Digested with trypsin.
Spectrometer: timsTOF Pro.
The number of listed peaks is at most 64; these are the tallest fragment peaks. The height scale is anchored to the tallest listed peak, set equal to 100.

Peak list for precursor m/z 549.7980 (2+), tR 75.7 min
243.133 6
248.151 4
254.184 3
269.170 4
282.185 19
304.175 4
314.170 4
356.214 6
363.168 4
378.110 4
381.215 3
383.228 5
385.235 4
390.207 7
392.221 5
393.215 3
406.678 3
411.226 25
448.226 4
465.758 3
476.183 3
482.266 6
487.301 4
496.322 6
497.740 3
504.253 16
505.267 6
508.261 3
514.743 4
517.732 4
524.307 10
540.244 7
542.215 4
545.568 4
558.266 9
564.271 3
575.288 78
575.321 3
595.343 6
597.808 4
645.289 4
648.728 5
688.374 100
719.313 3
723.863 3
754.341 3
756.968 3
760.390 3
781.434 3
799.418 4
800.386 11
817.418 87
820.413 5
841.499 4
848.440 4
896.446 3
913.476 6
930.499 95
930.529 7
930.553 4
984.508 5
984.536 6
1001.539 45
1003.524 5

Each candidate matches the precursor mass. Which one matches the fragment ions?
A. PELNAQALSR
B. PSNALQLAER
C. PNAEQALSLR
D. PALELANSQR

Choose D, PALELANSQR. Count the b and y ions that match: 1 for A, 1 for B, 2 for C and 12 for D.

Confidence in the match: 0.99
Identified fragments: 688.374 y6+; 930.499 y8+; 817.418 y7+; 575.288 y5+; 1001.539 y9+; 411.226 b4+; 282.185 b3+; 504.253 y4+; 800.386 y7-NH3+; 524.307 b5+; 558.266 y5-NH3+; 390.207 y3+; 913.476 y8-NH3+; 243.133 internal-LE; 595.343 b6+; 383.228 a4+; 984.508 y9-NH3+; 314.170 internal-ALE; 799.418 y7-H2O+; 254.184 a3+; 465.758 y8++; 393.215 b4-H2O+